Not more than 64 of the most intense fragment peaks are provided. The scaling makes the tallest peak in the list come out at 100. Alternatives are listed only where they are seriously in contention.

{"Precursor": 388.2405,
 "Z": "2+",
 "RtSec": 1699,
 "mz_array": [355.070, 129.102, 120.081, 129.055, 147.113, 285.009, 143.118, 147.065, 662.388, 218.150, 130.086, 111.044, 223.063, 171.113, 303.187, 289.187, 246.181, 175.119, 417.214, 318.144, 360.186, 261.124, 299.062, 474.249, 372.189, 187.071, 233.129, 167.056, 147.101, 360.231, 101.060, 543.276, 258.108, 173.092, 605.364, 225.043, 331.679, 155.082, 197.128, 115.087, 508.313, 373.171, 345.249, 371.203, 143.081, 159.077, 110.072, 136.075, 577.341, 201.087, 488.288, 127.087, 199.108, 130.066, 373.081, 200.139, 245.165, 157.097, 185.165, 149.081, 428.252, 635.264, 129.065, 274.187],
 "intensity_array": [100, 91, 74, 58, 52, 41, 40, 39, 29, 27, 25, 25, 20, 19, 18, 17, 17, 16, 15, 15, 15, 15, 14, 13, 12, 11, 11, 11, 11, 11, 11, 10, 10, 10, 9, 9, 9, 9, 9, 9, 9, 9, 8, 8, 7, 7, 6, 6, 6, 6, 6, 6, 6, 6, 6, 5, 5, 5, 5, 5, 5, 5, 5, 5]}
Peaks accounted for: y1 +K at 147.113; y2 +V at 246.181; y3 +V at 345.249; y4 +Y at 508.313; y5 +P at 605.364; y5++ at 303.187; y6 +G at 662.388; b2 +IG at 171.113; y1-H2O at 129.102; y1-NH3 at 130.086; a2 at 143.118; internal GPY at 318.144; internal GPYV at 417.214; Y immonium at 136.075
Top candidate: IGPYVVK [99%]
Monoisotopic mass: 774.4640 Da
Mass error: +3.2 ppm
Bond coverage: 6 of 6
Protein match: Deleted in lung and esophageal cancer protein 1 Ig-like domain-containing protein (CHLRE_06g296850v5, A0A2K3DQM4)
Residues the ladder does not order: none

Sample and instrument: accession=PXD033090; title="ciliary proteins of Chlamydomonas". Source organism: Chlamydomonas reinhardtii. Recorded for this sample: strain: 21gr (CC-1690, mt+); genotype: wild type; material: cilia. The peptides result from digestion with trypsin. Fragment spectra were generated by HCD and measured on Q Exactive HF.